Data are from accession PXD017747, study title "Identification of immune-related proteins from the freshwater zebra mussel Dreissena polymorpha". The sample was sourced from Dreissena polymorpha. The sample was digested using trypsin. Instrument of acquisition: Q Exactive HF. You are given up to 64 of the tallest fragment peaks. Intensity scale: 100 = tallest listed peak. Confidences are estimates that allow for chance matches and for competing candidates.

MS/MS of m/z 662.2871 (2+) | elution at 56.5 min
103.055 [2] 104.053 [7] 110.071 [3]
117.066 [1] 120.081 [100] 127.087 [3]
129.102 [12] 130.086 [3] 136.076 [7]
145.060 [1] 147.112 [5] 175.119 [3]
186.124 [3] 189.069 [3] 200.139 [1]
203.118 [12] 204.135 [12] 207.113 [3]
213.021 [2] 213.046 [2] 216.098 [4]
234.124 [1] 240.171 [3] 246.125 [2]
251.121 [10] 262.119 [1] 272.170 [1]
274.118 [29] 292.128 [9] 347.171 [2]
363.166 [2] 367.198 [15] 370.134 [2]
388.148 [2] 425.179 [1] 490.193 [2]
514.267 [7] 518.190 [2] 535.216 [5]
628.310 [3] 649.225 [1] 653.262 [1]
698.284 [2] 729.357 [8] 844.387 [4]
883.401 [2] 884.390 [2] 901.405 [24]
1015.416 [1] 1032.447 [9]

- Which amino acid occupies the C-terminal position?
  Lysine, i.e. K.

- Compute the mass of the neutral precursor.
  From (m/z − 1.00728) × 2 we get 1322.560 Da.

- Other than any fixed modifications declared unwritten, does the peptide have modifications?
  Modifications to report: none.

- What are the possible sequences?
  GSFMGDTNFYGK
Probability: 0.99

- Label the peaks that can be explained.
  104.053 [imm M]; 117.066 [a2]; 120.081 [imm F]; 129.102 [y1-H2O]; 130.086 [y1-NH3]; 136.076 [imm Y]; 145.060 [b2]; 147.112 [y1]; 186.124 [y2-H2O]; 189.069 [internal MG]; 204.135 [y2]; 216.098 [internal TN]; 234.124 [internal NF-CO]; 262.119 [internal NF]; 274.118 [b3-H2O]; 292.128 [b3]; 363.166 [internal TNF]; 367.198 [y3]; 388.148 [internal GDTN]; 425.179 [internal NFY]; 514.267 [y4]; 628.310 [y5]; 729.357 [y6]; 844.387 [y7]; 883.401 [y8-H2O]; 884.390 [y8-NH3]; 901.405 [y8]; 1015.416 [y9-NH3]; 1032.447 [y9]

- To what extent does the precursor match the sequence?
  Compared with the calculated m/z (662.2873), the error amounts to -0.4 ppm.